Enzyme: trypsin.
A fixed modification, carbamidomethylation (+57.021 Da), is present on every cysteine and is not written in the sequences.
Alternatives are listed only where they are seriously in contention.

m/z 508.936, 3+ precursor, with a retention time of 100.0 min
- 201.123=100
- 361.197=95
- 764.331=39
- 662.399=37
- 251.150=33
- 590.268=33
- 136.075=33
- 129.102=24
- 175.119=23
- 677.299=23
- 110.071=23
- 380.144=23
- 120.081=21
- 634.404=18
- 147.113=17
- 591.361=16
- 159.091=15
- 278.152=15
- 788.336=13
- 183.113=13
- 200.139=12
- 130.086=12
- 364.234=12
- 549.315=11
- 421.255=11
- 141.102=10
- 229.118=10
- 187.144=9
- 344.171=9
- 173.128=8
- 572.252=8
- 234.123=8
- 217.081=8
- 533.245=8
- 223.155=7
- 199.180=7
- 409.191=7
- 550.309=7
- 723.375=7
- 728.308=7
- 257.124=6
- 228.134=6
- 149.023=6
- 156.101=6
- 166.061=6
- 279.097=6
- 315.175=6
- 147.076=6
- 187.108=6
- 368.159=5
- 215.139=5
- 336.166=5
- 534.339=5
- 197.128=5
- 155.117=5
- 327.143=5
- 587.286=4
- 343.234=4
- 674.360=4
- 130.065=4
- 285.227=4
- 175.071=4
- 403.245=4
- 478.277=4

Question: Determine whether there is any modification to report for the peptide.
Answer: None.

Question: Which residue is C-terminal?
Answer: Arginine (R).

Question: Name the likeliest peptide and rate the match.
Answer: LHIGIGAVSSGGDWR, 99%

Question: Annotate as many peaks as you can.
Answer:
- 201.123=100 none
- 361.197=95 y2
- 764.331=39 y7
- 662.399=37 b7
- 251.150=33 b2
- 590.268=33 y5
- 136.075=33 none
- 129.102=24 none
- 175.119=23 y1
- 677.299=23 y6
- 110.071=23 Imm-H
- 380.144=23 none
- 120.081=21 none
- 634.404=18 a7
- 147.113=17 none
- 591.361=16 b6
- 159.091=15 Imm-W
- 278.152=15 none
- 788.336=13 none
- 183.113=13 none
- 200.139=12 none
- 130.086=12 none
- 364.234=12 b3
- 549.315=11 none
- 421.255=11 b4
- 141.102=10 none
- 229.118=10 none
- 187.144=9 none
- 344.171=9 y2-17
- 173.128=8 none
- 572.252=8 y5-18
- 234.123=8 none
- 217.081=8 none
- 533.245=8 y4
- 223.155=7 a2
- 199.180=7 none
- 409.191=7 none
- 550.309=7 none
- 723.375=7 none
- 728.308=7 none
- 257.124=6 none
- 228.134=6 GIG internal
- 149.023=6 none
- 156.101=6 none
- 166.061=6 none
- 279.097=6 none
- 315.175=6 none
- 147.076=6 SS-28 internal
- 187.108=6 VS internal
- 368.159=5 none
- 215.139=5 none
- 336.166=5 none
- 534.339=5 b5
- 197.128=5 none
- 155.117=5 none
- 327.143=5 none
- 587.286=4 none
- 343.234=4 none
- 674.360=4 none
- 130.065=4 none
- 285.227=4 none
- 175.071=4 SS internal
- 403.245=4 b4-18
- 478.277=4 none